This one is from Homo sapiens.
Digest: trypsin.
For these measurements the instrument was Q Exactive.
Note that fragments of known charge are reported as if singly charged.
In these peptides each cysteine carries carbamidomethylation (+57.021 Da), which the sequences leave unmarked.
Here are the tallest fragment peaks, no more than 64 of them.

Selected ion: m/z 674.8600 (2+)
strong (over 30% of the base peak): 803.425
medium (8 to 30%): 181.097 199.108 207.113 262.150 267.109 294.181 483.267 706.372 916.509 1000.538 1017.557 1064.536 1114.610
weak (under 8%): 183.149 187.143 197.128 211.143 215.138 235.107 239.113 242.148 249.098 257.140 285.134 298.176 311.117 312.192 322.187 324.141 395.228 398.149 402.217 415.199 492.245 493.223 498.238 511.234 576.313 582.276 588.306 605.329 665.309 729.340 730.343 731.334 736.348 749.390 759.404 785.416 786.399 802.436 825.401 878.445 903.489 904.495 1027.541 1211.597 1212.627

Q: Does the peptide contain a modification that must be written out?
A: The answer is no.

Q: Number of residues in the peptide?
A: The peptide is 12 residues long.

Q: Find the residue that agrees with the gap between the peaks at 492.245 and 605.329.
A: They sit 113.084 apart, and that matches leucine or isoleucine (L/I) (residue mass 113.084).

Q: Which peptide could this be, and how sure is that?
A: SFPTLPTLTESR (confidence 99%)

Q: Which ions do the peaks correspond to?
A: {"internal PT-H2O": 181.10, "internal LP-CO": 183.15, "internal TL-CO": 187.14, "internal TL-H2O": 197.13, "internal PT": 199.11, "a2+": 207.11, "internal LP": 211.14, "internal TL": 215.14, "b2+": 235.11, "y2+": 262.15, "internal PTL-H2O": 294.18, "internal PTL": 312.19, "y7++": 402.22, "b4-H2O+": 415.20, "y4+": 492.25, "y5+": 605.33, "y6+": 706.37, "y7-H2O+": 785.42, "y7-NH3+": 786.40, "y7+": 803.43, "y8+": 916.51, "y9-NH3+": 1000.54, "y9+": 1017.56, "y10+": 1114.61}

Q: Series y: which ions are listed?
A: y2, y4, y5, y6, y7, y8, y9 and y10.